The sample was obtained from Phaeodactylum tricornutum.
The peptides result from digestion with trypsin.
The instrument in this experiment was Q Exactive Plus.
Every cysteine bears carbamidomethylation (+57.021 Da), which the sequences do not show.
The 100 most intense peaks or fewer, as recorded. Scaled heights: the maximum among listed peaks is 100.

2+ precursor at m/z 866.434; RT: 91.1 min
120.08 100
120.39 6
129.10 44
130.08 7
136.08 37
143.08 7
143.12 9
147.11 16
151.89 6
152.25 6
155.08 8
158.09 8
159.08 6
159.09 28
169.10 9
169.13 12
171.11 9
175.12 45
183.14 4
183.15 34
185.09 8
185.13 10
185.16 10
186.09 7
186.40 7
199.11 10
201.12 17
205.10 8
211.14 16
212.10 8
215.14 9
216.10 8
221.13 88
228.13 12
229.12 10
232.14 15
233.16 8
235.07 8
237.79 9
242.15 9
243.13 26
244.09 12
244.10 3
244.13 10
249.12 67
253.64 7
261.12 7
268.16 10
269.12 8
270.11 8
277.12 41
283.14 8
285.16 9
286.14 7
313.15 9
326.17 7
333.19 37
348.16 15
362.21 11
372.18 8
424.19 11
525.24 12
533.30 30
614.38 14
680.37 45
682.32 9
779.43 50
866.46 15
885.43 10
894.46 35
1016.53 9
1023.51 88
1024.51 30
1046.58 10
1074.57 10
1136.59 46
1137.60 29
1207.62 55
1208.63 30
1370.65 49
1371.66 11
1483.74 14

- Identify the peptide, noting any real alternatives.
  TFLM(diox)AIEDVFSITGR
Conf.: probable

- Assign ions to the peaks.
  immonium F at 120.08; y1-NH3 at 158.09; int. TG at 159.08; y1 at 175.12; int. AI at 185.13; int. SI at 201.12; int. IT at 215.14; a2 at 221.13; y2 at 232.14; int. M(diox)A at 235.07; int. IE at 243.13; b2 at 249.12; int. LM(diox) at 277.12; y3 at 333.19; int. LM(diox)A at 348.16; b3 at 362.21; int. FLM(diox) at 424.19; b4 at 525.24; y5 at 533.30; y6 at 680.37; y7 at 779.43; y8 at 894.46; y9 at 1023.51; y9 13C at 1024.51; y10 at 1136.59; y10 13C at 1137.60; y11 at 1207.62; y11 13C at 1208.63; y12 at 1370.65; y12 13C at 1371.66; y13 at 1483.74